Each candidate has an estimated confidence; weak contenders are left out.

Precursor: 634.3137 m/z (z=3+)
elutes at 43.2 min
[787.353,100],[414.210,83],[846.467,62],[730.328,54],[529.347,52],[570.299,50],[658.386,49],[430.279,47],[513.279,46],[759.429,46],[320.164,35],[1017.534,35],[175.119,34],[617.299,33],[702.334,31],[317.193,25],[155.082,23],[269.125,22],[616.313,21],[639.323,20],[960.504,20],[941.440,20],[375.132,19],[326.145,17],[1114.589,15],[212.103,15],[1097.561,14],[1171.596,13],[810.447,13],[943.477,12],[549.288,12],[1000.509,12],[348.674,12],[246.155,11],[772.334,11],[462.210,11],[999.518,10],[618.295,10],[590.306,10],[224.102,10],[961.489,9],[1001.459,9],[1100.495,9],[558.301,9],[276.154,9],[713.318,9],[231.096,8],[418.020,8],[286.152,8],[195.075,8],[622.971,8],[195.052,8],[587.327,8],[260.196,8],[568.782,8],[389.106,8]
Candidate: RAADVGC[Carbamidomethyl]GPGNSTEVLAAR (0.99)
Mods: carbamidomethylation on C7
Precursor mass error: -1.5 ppm
Cleavages seen: 15 of 18
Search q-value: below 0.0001
Protein match: Trans-aconitate methyltransferase (tam, Q1LH92)
Location: 33-51
Taxon: Cupriavidus metallidurans
Order taken from the database: R1-D4
Identified fragments:
y1+	175.119
y2+	246.155
y3+	317.193
y4+	430.279
y5+	529.347
y6+	658.386
y7+	759.429
y8+	846.467
y9+	960.504
y10+	1017.534
y11+	1114.589
y12+	1171.596
b4+	414.210
b5+	513.279
b6+	570.299
b7+	730.328
b8+	787.353
b10+	941.440
y9-NH3+	943.477
y10-H2O+	999.518
y10-NH3+	1000.509
y11-NH3+	1097.561
y11-NH3++	549.288
b10-H2O++	462.210
a7+	702.334
int GP	155.082
int GPG	212.103
int TE	231.096
int PGN	269.125
int GPGN	326.145

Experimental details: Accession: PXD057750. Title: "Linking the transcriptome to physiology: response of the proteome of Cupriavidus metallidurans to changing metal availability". Source organism: Cupriavidus metallidurans CH34. The protease used was trypsin. Instrument = Orbitrap Exploris 480; fragmentation = HCD.